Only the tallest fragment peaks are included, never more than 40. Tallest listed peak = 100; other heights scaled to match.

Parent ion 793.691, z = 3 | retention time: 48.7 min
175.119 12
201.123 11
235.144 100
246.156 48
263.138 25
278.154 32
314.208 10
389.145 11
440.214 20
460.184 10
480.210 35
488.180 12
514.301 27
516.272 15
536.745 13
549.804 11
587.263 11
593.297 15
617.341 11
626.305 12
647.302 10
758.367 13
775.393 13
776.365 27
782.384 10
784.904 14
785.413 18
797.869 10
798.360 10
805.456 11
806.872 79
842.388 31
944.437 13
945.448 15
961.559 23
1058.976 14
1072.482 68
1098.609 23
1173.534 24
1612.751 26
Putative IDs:
- YVNN[Deamidated]GFAPLNDTPGHEQYDAR - 75%
- YVN[Deamidated]NGFAPLNDTPGHEQYDAR - 10%
Labelled peaks (first sequence): 175.12 -> y1 | 246.16 -> y2 | 1072.48 -> y9 | 536.75 -> y9²⁺ | 1173.53 -> y10 | 587.26 -> y10²⁺ | 1612.75 -> y14 | 806.87 -> y14²⁺ | 842.39 -> y15²⁺ | 944.44 -> y17²⁺ | 1058.98 -> y19²⁺ | 263.14 -> b2 | 797.87 -> y14-H2O²⁺ | 798.36 -> y14-NH3²⁺ | 235.14 -> a2 | 440.21 -> internal PLND

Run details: Source organism: Maribacter sp. MAR_2009_72. Sample conditions: strain: MAR_2009_72 (DSM 29384); material: cells; medium: HaHa_100V with 0.3 g/L casamino acids; treatment: galactose; dose: 2 g/L; time: harvest at OD600 0.25. Proteins were proteolysed with trypsin. Which instrument and fragmentation? Q Exactive HF and HCD.